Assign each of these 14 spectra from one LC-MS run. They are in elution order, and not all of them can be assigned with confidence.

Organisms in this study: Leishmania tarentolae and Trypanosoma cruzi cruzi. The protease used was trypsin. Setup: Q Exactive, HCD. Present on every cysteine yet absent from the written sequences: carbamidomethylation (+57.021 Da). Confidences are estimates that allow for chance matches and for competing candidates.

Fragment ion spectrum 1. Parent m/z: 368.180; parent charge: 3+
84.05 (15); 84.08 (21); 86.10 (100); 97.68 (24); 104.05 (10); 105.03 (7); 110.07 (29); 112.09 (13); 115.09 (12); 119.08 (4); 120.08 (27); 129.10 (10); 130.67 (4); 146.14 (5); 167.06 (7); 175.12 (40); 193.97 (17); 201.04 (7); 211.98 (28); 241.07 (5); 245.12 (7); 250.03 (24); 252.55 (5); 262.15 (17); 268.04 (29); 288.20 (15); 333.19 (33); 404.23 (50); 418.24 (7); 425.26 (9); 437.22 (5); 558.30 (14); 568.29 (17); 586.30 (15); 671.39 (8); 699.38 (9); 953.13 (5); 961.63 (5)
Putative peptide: no confident match
Observed mass: 1101.518 Da

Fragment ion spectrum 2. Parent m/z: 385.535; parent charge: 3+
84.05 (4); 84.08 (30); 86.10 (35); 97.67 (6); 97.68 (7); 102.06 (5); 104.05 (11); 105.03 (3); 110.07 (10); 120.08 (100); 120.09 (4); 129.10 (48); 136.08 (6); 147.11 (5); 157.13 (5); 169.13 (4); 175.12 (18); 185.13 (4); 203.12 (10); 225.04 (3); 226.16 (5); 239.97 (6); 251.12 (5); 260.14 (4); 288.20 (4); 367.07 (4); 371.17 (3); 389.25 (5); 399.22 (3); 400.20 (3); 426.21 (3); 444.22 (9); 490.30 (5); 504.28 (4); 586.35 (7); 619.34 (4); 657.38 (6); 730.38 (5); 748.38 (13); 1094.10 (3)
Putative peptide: FMKEETTIR
Chance of being right: 98%
PTMs: none; Molecular formula: C50H83N13O16S; Calculated mass: 1153.5801 Da; Share of listed intensity explained: 57%; Protein: Uncharacterized protein (LtaPh_2413500, A0A640KIU1); Protein's organism: Leishmania tarentolae; Observed mass: 1153.583 Da
Assigned peaks:
175.12  y1 +R
288.20  y2 +I
389.25  y3 +T
490.30  y4 +T
619.34  y5 +E
748.38  y6 +E
251.12  a2
84.05  immonium E-H2O
84.08  immonium K-NH3
86.10  immonium L/I
102.06  immonium E
104.05  immonium M
120.08  immonium F

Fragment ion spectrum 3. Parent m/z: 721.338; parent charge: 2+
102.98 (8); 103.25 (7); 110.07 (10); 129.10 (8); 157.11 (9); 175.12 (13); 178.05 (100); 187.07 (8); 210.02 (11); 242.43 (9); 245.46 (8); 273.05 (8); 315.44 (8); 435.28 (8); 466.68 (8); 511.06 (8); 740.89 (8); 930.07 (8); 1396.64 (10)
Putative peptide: no confident match
Observed mass: 1440.661 Da

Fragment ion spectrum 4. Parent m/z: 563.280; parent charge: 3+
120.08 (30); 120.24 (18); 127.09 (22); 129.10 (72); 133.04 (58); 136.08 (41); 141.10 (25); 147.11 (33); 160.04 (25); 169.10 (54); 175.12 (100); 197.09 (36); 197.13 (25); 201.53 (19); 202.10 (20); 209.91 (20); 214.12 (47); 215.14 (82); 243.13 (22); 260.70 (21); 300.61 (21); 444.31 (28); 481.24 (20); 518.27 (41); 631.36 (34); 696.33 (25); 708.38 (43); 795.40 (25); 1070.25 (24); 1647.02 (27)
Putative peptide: none found
Observed mass: 1686.818 Da

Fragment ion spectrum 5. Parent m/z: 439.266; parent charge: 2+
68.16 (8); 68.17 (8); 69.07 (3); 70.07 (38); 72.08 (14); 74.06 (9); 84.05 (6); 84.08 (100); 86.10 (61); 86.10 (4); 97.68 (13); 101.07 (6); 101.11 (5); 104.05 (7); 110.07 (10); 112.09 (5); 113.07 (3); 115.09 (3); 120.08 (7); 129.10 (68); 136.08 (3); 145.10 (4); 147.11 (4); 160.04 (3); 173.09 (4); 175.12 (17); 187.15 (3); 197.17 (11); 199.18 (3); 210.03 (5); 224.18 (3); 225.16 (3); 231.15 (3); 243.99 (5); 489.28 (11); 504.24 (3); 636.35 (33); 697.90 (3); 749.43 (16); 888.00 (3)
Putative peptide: KLFNLSR
Chance of being right: 85%
Alternatives: something unlisted (15%)
PTMs: none; Molecular formula: C40H68N12O10; Calculated mass: 876.5181 Da; Share of listed intensity explained: 50%; Observed mass: 876.517 Da
Assigned peaks:
175.12  y1 +R
489.28  y4 +NLS
636.35  y5 +F
749.43  y6 +L
224.18  b2-H2O
225.16  b2-NH3
101.11  a1
84.08  immonium K-NH3
86.10  immonium L/I
112.09  immonium R-NH3
120.08  immonium F

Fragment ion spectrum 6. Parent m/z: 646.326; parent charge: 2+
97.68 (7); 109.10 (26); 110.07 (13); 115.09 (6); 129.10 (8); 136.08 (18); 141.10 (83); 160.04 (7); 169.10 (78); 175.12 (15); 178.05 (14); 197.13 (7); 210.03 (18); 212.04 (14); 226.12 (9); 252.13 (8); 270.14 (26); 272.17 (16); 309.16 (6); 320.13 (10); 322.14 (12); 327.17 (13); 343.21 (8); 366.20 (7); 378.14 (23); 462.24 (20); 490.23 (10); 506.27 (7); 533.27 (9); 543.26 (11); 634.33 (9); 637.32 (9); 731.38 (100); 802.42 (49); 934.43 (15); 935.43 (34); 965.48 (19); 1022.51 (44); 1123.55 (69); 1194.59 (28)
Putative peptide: no peptide assigned
Observed mass: 1290.637 Da

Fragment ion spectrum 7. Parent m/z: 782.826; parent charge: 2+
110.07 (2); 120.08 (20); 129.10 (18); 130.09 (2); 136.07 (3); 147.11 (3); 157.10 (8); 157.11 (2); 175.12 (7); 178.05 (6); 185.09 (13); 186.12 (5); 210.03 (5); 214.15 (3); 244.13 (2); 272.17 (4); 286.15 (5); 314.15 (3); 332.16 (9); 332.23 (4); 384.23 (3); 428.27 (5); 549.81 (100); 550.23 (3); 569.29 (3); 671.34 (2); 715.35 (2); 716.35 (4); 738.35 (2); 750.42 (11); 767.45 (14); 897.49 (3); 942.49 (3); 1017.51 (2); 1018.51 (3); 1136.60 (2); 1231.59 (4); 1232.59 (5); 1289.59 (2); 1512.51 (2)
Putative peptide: unknown
Observed mass: 1563.637 Da

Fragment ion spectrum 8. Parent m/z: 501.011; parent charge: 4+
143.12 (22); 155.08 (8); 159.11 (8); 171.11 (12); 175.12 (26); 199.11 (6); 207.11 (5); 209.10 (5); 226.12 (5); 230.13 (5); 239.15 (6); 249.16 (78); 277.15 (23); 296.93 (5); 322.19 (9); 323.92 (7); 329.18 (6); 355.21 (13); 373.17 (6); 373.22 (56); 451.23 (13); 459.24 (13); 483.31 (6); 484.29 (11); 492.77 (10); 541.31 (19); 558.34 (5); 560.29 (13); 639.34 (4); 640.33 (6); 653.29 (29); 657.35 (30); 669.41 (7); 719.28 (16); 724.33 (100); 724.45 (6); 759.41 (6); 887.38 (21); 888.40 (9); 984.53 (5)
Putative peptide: not identified
Observed mass: 2000.015 Da
Seems to contain ions of: VRVADKQDEPGFPTHFR [z=4] - y1 175.12, y2 322.19, y3 459.24, b5 541.31, y4 560.29, y5 657.35, b6 669.41

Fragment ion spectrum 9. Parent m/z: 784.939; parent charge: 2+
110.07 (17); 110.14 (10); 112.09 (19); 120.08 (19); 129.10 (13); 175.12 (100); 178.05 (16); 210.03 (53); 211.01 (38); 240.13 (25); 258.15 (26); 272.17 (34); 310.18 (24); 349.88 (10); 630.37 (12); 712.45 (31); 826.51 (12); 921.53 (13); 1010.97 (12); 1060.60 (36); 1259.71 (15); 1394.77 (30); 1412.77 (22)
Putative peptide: not identified
Observed mass: 1567.863 Da

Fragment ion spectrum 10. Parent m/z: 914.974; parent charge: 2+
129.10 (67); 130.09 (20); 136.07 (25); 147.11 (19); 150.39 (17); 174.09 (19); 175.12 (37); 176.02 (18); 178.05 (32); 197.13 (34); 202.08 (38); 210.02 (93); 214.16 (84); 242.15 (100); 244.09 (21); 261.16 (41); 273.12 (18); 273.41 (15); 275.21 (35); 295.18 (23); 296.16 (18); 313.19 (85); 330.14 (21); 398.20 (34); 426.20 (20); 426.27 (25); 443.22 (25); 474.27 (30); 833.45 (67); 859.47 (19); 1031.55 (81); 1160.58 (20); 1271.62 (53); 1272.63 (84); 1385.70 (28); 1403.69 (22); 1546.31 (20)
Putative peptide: no confident match
Observed mass: 1827.933 Da

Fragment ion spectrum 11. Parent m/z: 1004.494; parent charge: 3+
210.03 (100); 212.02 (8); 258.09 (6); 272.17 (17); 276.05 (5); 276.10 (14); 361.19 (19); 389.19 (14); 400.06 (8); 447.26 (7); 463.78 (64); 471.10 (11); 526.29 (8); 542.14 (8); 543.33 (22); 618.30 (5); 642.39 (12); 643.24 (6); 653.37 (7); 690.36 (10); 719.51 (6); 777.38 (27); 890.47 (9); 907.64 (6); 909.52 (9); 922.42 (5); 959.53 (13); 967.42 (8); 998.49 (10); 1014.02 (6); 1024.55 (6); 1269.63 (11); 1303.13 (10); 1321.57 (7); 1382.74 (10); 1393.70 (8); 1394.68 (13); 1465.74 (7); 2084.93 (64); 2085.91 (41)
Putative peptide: no peptide assigned
Observed mass: 3010.460 Da

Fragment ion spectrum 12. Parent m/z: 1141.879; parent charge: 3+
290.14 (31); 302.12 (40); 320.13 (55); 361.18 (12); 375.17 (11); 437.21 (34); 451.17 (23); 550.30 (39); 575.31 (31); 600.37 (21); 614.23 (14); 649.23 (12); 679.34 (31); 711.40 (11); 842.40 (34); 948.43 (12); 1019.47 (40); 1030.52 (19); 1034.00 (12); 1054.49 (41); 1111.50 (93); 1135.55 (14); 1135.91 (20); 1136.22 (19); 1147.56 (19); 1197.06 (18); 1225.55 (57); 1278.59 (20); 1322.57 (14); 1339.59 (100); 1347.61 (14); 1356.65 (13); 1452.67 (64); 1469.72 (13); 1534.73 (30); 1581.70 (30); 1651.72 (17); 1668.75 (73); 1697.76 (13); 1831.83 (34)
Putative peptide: unidentified
Observed mass: 3422.615 Da
Seems to contain ions of: TSMMYSELNNGPDYELFDR [z=2] - y2 290.14, b3 320.13, y3 437.21, b4 451.17, y4 550.30, b5 614.23, y5 679.34, y6 842.40, y8 1054.49, y9 1111.50, y10 1225.55, y11 1339.59, y12 1452.67, y14 1668.75

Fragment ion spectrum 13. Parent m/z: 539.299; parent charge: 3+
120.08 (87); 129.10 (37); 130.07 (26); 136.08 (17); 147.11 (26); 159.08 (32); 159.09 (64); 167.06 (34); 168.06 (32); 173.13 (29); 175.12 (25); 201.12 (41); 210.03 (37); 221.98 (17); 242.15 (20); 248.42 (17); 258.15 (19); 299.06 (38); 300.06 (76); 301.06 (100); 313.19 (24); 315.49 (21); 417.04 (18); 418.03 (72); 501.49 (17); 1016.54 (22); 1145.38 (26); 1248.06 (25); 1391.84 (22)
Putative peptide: unknown
Observed mass: 1614.875 Da

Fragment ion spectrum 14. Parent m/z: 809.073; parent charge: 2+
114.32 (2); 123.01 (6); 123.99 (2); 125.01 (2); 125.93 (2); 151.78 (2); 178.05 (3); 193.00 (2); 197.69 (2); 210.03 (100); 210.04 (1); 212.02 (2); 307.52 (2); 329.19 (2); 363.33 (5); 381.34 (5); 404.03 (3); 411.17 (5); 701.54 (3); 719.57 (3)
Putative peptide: no reliable match
Observed mass: 1616.131 Da